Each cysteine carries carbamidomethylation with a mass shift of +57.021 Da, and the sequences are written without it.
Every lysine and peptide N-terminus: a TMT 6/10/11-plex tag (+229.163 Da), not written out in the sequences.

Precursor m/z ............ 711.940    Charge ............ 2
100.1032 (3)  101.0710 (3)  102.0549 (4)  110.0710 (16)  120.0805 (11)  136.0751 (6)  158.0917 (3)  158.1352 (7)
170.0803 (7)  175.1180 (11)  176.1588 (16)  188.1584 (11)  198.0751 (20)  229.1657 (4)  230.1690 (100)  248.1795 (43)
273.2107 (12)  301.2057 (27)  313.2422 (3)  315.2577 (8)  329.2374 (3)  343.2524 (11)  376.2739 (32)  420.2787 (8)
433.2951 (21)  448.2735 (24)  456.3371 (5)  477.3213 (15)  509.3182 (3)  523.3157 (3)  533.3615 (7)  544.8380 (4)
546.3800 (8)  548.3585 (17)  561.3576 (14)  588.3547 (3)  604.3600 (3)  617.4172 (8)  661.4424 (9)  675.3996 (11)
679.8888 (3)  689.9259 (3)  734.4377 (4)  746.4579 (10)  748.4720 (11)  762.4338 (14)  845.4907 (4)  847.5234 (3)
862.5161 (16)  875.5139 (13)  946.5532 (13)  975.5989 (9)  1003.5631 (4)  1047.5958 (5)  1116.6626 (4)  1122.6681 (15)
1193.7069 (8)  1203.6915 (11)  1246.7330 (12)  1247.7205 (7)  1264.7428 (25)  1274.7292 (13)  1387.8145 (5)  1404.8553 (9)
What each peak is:
* 120.0805 = immonium F
* 230.1690 = whole tag
* 273.2107 = a1
* 301.2057 = b1
* 376.2739 = y1
* 420.2787 = a2
* 448.2735 = b2
* 477.3213 = y2
* 533.3615 = a3
* 548.3585 = y3
* 561.3576 = b3
* 661.4424 = y4
* 675.3996 = b4
* 734.4377 = a5
* 748.4720 = y5
* 762.4338 = b5
* 845.4907 = y6-NH3
* 847.5234 = a6
* 862.5161 = y6
* 875.5139 = b6
* 946.5532 = b7
* 975.5989 = y7
* 1047.5958 = b8
* 1122.6681 = y8
Putative peptide: AFLNSLATK, 99%
Modifications: only the fixed ones | Formula: C60[13C]8H113N13[15N]2O17 | Theoretical neutral mass: 1421.8648 Da | Backbone bonds with an ion: 8 of 8 | Species: Nematostella vectensis | Order not shown by the fragments: none

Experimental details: Sample: Nematostella vectensis. Conditions of this sample: material: decellularized mesoglea (extracellular matrix). The proteins were cleaved with trypsin. MS instrument: Q Exactive.